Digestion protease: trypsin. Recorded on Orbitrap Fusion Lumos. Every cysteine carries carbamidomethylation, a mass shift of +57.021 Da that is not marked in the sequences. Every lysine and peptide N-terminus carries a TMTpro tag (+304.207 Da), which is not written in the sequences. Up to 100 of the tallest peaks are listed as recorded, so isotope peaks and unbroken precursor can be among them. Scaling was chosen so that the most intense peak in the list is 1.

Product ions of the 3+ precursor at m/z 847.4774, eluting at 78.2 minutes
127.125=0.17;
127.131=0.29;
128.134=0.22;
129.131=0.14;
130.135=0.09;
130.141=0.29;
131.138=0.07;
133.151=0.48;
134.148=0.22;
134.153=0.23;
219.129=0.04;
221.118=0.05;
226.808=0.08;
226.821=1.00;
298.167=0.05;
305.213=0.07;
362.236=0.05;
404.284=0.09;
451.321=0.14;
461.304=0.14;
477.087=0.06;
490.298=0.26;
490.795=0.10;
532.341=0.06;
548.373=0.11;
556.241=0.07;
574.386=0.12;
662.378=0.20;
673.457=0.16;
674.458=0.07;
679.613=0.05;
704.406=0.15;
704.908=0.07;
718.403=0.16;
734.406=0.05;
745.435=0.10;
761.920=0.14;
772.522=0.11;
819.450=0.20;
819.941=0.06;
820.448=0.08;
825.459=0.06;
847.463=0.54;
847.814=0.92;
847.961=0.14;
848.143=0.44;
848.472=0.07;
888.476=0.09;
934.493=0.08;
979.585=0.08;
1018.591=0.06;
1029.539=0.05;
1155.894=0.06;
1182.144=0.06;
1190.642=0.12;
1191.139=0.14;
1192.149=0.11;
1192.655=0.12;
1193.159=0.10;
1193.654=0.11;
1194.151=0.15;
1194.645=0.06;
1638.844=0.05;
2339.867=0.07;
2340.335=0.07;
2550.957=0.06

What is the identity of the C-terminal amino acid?
Lysine (K).

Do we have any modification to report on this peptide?
Yes (deamidation on N7).

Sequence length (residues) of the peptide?
A total of 18 residues.

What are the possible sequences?
GVLVVMN[Deamidated]DTVLDGRDVTK (confidence 0.99)

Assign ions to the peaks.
[(451.321, "y1"), (979.585, "y6"), (490.298, "y6++"), (704.406, "y10++"), (761.920, "y11++"), (934.493, "y14++"), (362.236, "b1"), (461.304, "b2"), (574.386, "b3"), (673.457, "b4"), (772.522, "b5"), (1018.591, "b7"), (305.213, "cleaved tag"), (127.125, "reporter"), (127.131, "reporter"), (128.134, "reporter"), (129.131, "reporter"), (130.135, "reporter"), (130.141, "reporter"), (131.138, "reporter"), (133.151, "reporter"), (134.148, "reporter"), (134.153, "reporter"), (490.795, "y6++ iso1"), (674.458, "b4 iso1"), (704.908, "y10++ iso1")]

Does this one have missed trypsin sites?
1 missed: after R14.